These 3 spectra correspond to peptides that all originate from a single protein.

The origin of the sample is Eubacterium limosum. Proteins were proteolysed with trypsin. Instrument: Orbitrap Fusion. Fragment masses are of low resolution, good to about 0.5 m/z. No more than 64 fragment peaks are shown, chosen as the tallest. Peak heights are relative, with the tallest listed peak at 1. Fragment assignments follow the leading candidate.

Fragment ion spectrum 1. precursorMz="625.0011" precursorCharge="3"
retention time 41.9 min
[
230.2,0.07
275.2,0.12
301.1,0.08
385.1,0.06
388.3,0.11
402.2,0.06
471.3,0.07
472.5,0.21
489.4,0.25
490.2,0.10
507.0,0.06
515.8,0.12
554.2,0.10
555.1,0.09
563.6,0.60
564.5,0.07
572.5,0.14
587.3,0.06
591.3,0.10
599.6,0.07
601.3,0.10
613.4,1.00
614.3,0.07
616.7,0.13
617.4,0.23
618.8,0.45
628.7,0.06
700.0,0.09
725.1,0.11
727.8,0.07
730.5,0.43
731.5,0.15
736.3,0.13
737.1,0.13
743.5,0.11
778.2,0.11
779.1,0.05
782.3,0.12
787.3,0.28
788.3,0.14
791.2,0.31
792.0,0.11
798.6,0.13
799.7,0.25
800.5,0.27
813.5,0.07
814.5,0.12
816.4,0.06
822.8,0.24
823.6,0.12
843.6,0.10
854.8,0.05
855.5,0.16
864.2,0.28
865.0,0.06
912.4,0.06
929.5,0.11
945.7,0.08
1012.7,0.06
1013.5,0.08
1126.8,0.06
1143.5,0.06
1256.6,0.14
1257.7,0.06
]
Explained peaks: y2 +QK = 275.2, y3 +I = 388.3, y4 +T = 489.4, y5 +Q = 617.4, y6 +I = 730.5, y7 +L = 843.6, y13^2 = 736.3, y14^2 +T = 787.3, y15^2 +A = 822.8, b2 +DN = 230.2, b3 +A = 301.1, b4 +T = 402.2, b8 = 816.4, b9 +I = 929.5, b10^2 +T = 515.8, b11 +L = 1143.5, b11^2 = 572.5, b12 +I = 1256.6, b14^2 +QT = 743.5, b16^2 +IQ = 864.2, y4-H2O = 471.3, y14-H2O^2 = 778.2, y15-H2O^2 = 813.5, b4-NH3 = 385.1, b9-NH3 = 912.4, b11-H2O^2 = 563.6, b15-H2O^2 = 791.2, y4 isotope = 490.2, y6 isotope = 731.5, b12 isotope = 1257.7
Shortlist:
- DNATADDIITLIQTIQK, very strong

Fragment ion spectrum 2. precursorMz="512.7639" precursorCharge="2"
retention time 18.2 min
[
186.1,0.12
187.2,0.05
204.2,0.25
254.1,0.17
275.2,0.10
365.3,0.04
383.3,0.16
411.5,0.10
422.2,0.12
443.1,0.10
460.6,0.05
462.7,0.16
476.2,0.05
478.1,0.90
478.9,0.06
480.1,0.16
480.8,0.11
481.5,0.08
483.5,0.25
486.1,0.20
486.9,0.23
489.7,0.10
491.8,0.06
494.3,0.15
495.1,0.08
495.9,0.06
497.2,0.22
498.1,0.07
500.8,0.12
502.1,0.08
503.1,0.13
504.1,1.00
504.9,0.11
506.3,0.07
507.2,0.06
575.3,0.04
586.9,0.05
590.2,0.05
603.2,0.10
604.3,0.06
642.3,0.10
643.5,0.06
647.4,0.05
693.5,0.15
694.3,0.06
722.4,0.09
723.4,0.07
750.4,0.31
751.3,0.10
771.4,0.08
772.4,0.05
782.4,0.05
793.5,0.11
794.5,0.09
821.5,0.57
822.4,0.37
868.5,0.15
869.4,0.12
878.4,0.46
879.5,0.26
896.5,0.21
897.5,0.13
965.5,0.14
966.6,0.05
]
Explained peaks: y2 +GK = 204.2, y3 +A = 275.2, y6 +GYF = 642.3, y7 +E = 771.4, y8 +P = 868.5, b2 +RP = 254.1, b3 +E = 383.3, b5 +GY = 603.2, b6 +F = 750.4, b7 +A = 821.5, b8 +G = 878.4, y2-H2O = 186.1, b3-H2O = 365.3, a5 = 575.3, a6 = 722.4, y4 or b4-H2O = 422.2, precursor-H2O^2 = 504.1, b6 isotope = 751.3, y7 isotope = 772.4, b7 isotope = 822.4, b8 isotope = 879.5
Shortlist:
- RPEGYFAGK, very strong

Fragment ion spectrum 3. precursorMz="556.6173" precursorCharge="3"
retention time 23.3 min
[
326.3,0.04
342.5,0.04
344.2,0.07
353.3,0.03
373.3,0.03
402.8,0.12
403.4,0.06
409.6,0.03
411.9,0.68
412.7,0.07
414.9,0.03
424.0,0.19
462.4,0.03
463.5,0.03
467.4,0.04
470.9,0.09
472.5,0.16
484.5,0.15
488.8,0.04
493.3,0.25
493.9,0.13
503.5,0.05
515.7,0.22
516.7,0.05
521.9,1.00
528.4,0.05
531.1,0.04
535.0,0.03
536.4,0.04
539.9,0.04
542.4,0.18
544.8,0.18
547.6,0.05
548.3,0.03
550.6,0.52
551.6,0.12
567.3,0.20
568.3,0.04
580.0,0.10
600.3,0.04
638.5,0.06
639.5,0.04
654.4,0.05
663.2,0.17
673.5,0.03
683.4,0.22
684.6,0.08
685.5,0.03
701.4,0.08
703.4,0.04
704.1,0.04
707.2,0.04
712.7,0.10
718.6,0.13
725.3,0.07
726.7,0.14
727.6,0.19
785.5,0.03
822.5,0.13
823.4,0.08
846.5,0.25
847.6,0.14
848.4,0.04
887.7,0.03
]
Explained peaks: y5 = 567.3, y6 +A = 638.5, y7 +S = 725.3, y8 +P = 822.5, y8^2 = 411.9, y12^2 = 663.2, b3 +SKQ = 344.2, b6 +PLE = 683.4, b7 +Y = 846.5, b7^2 = 424.0, b8^2 +P = 472.5, b9^2 +S = 515.7, b11^2 +AG = 580.0, y8-H2O^2 = 402.8, y9-H2O^2 = 484.5, y14-H2O^3 = 521.9, b10-H2O^2 = 542.4, y9^2 or y4-NH3 = 493.3, precursor-H2O^3 = 550.6, y5 isotope = 568.3, b6 isotope = 684.6, y8 isotope = 823.4, b7 isotope = 847.6
Shortlist:
- SKQPLEYPSAGSTFR, very strong

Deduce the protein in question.
UDP-N-acetylenolpyruvoylglucosamine reductase (murB, A0AAC9QVK2).

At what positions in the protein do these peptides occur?
SKQPLEYPSAGSTFR (215-229), RPEGYFAGK (230-238), DNATADDIITLIQTIQK (267-283).

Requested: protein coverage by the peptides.
The covered part amounts to 41 of 302 residues (14%).